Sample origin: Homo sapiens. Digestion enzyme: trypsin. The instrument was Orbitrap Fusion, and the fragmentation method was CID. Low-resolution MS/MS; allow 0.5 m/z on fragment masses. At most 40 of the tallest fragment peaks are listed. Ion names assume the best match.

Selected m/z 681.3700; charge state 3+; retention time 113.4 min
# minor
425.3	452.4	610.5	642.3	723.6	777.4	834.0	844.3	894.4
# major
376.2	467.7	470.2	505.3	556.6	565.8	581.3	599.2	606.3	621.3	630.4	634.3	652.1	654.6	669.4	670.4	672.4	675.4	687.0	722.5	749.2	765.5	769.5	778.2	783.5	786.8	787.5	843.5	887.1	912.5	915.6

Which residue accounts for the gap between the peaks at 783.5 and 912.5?
The observed gap, 129.0, agrees with the residue mass of glutamate (E), 129.0.

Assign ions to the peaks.
376.2 y1, 505.3 y2, 634.3 y3, 467.7 y5 2+, 565.8 y7 2+, 630.4 y8 2+, 687.0 y9 2+, 722.5 y10 2+, 786.8 y11 2+, 843.5 y12 2+, 887.1 y13 2+, 915.6 y14 2+, 470.2 b5, 599.2 b6, 783.5 b8, 912.5 b9, 769.5 b14 2+, 834.0 b15 2+, 581.3 b6-H2O, 675.4 precursor-H2O 3+

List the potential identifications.
  VLGSLEALEPVHYEEK(tmt) (0.99)

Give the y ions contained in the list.
y1, y2, y3, y5, y7, y8, y9, y10, y11, y12, y13 and y14.

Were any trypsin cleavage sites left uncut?
Missed sites: 0.

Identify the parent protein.
Amine oxidase [flavin-containing] B (MAOB, P27338), residues 371 to 386.

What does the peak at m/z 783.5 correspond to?
For m/z 783.5, the assignment is b8: the first 8 residues (VLGSLEAL), charge 1+.